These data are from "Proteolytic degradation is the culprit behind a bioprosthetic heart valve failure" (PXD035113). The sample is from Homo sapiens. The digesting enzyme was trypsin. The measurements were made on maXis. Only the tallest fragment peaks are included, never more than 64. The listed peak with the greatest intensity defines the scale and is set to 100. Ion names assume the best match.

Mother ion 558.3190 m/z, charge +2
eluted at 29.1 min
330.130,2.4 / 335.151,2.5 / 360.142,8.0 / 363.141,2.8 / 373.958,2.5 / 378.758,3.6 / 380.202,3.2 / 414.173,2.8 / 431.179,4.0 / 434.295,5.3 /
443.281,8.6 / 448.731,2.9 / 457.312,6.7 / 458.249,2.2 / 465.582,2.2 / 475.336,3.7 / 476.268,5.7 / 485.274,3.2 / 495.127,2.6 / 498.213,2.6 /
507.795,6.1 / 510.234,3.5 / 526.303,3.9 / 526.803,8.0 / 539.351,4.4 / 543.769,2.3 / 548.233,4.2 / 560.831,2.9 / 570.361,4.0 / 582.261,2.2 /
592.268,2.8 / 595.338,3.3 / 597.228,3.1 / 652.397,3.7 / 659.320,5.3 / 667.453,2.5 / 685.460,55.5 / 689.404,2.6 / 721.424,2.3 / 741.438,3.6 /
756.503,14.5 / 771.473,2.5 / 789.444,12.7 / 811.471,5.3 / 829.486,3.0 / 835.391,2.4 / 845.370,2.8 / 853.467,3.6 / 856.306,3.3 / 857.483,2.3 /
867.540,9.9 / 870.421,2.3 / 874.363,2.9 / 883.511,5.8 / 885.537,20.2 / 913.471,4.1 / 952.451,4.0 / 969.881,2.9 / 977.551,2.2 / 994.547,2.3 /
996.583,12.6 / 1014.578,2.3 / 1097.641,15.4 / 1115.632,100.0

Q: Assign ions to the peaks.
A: 685.460 = y_6; 756.503 = y_7 +A; 378.758 = y_7++; 885.537 = y_8 +E; 443.281 = y_8++; 1014.578 = y_9 +E; 507.795 = y_9++; 360.142 = b_3 +TEE; 431.179 = b_4 +A; 485.274 = b_9++; 457.312 = y_4-H2O; 667.453 = y_6-H2O; 867.540 = y_8-H2O; 996.583 = y_9-H2O; 476.268 = b_9-H2O++; 1115.632 = precursor; 330.130 = internal-EEA

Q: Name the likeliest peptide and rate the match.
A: TEEAPLKLSK (confident)

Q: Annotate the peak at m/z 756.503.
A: m/z 756.503 represents y_7, namely the last 7 residues (APLKLSK), charge 1+.

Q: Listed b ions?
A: b3, b4 and b9.

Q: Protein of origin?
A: Alpha-1-antitrypsin (SERPINA1, P01009), residues 346 to 355.

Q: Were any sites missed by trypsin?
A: 1 (after K7).